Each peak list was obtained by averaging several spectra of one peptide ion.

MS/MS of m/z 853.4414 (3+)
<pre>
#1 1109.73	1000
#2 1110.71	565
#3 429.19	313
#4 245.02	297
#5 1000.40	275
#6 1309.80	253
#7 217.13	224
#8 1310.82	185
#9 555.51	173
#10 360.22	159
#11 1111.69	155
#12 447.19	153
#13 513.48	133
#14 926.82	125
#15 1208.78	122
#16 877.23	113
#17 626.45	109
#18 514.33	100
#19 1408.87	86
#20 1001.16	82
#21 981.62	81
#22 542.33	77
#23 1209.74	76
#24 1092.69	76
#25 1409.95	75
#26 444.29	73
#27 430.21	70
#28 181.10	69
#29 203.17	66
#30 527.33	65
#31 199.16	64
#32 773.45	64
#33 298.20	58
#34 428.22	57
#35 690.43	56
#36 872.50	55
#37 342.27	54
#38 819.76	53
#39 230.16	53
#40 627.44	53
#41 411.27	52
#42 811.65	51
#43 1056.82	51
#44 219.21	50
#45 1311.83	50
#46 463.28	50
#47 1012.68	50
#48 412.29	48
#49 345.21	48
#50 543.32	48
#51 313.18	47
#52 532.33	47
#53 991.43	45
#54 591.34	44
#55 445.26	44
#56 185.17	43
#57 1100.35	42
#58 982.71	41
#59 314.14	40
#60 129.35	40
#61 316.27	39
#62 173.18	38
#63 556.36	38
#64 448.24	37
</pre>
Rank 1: DEDSIFVDTQVTVPSNGQLPLRK
Confidence in the match: 0.99
Formula: C111H180N30O39
Monoisotopic mass: 2557.3024 Da
Share of listed intensity explained: 71%
Cleavages seen: 15 of 22
Order not shown by the fragments: D1-E2, T9-Q10, S15-N16, G17-Q18, P20-K23
Ions assigned:
* 1109.73 = y10
* 1110.71 = y10+i
* 429.19 = b4-18
* 245.02 = b2
* 1000.40 = y18^2
* 1309.80 = y12
* 217.13 = a2
* 1310.82 = y12+i
* 555.51 = y10^2
* 360.22 = b3
* 447.19 = b4
* 513.48 = y4
* 926.82 = y17^2
* 1208.78 = y11
* 877.23 = y16^2
* 626.45 = y5
* 1408.87 = y13
* 542.33 = b5-18
* 1209.74 = y11+i
* 1092.69 = y10-17
* 1409.95 = y13+i
* 430.21 = b4-18+i
* 819.76 = y15^2
* 627.44 = y5+i
* 811.65 = y7
* 1056.82 = y19^2
* 1012.68 = y9
* 1100.35 = y20^2
* 448.24 = b4+i

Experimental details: The material is from Zea mays. Fragmentation was done with HCD. Fragment tolerance: 0.5 m/z.